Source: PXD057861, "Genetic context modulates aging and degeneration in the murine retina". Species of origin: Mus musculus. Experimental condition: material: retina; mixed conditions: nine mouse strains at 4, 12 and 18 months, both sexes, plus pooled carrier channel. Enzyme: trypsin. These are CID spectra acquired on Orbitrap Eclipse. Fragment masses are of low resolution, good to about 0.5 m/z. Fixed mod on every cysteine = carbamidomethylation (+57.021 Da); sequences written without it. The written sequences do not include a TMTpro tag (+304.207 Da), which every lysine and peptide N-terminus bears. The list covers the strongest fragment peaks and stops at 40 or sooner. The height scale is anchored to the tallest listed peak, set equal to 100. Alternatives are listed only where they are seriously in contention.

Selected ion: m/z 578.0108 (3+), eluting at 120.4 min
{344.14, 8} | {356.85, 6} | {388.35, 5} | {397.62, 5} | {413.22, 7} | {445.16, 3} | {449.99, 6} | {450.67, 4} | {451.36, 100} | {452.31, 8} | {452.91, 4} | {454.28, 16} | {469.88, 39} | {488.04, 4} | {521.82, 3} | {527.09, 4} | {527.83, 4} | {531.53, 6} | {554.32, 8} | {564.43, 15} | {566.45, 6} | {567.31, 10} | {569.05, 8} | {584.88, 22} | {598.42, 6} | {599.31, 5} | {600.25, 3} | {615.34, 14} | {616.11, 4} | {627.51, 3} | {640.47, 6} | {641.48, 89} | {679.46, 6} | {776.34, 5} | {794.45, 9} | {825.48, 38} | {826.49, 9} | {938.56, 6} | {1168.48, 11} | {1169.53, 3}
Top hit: YFPIIDDLK
Match probability: 99%
Theoretical neutral mass: 1731.0104 Da
Precursor mass error: +0.1 ppm
Intensity explained: 75%
Backbone bonds with an ion: 6 of 8
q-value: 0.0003
Organism: Mus musculus
Precursor neutral mass: 1731.011 Da
Assigned peaks: [(451.36, "y_1"), (564.43, "y_2"), (679.46, "y_3"), (794.45, "y_4"), (454.28, "y_5²⁺"), (615.34, "b_2"), (825.48, "b_4"), (413.22, "b_4²⁺"), (938.56, "b_5"), (469.88, "b_5²⁺"), (1168.48, "b_7"), (584.88, "b_7²⁺"), (641.48, "b_8²⁺"), (452.31, "y_1+i"), (826.49, "b_4+i"), (1169.53, "b_7+i")]